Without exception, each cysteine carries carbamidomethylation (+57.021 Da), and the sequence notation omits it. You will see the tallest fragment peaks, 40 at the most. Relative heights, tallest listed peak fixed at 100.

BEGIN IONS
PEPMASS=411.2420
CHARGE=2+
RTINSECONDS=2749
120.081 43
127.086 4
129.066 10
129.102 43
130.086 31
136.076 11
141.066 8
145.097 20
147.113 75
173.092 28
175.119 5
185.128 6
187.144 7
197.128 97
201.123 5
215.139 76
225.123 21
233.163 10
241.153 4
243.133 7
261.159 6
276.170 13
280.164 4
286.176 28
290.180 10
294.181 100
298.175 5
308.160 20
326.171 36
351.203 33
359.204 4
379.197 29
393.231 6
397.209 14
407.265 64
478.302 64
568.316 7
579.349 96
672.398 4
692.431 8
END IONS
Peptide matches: {"ELTALFK": 0.99}
Formula: C39H64N8O11 | Theoretical neutral mass: 820.4695 Da | Error: -0.0 ppm | Order not fixed by the main ion series: none
Peaks accounted for:
m/z 147.113: y1
m/z 294.181: y2
m/z 407.265: y3
m/z 478.302: y4
m/z 579.349: y5
m/z 290.180: y5^2+
m/z 692.431: y6
m/z 243.133: b2
m/z 129.102: y1-H2O
m/z 130.086: y1-NH3
m/z 276.170: y2-H2O
m/z 225.123: b2-H2O
m/z 326.171: b3-H2O
m/z 397.209: b4-H2O
m/z 215.139: a2
m/z 145.097: internal TA-CO
m/z 173.092: internal TA
m/z 185.128: internal AL
m/z 233.163: internal LF-CO
m/z 261.159: internal LF
m/z 286.176: internal LTA
m/z 120.081: immonium F

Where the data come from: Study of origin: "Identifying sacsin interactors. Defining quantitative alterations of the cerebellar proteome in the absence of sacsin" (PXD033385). The study covers Homo sapiens and Mus musculus. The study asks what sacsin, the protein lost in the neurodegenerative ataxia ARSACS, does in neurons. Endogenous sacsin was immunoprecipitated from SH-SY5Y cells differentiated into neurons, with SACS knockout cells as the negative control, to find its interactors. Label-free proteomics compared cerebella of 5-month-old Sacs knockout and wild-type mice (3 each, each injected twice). Sample conditions: strain: C57BL/6; material: cerebellum; genotype: wild type; extract: whole tissue lysate (8 M urea); method: Orbitrap Exploris 480. Enzyme: trypsin. Peptide fragmentation: HCD.